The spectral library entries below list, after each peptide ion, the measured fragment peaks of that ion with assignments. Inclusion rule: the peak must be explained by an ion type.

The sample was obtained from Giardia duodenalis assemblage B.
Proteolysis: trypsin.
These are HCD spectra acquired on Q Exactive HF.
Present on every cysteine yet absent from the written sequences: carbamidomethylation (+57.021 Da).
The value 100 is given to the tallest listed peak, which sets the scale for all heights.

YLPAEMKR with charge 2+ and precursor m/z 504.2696
<pre>
70.066 ... 42 imm. P
84.045 ... 3 imm. E-18
84.081 ... 9 imm. K-17
86.097 ... 33 imm. L/I
136.076 ... 88 imm. Y
141.102 ... 17 internal PA-28
158.094 ... 2 y1-17
169.097 ... 11 internal PA
175.119 ... 29 y1
249.160 ... 92 a2
277.155 ... 15 b2
286.184 ... 2 y2-17
298.139 ... 6 internal PAE
303.214 ... 3 y2
366.197 ... 69 y6^2+
434.253 ... 9 y3
557.271 ... 3 internal PAEMK
563.296 ... 21 y4
634.333 ... 23 y5
714.359 ... 6 y6-17
731.386 ... 100 y6
</pre>
Estimated confidence: 99%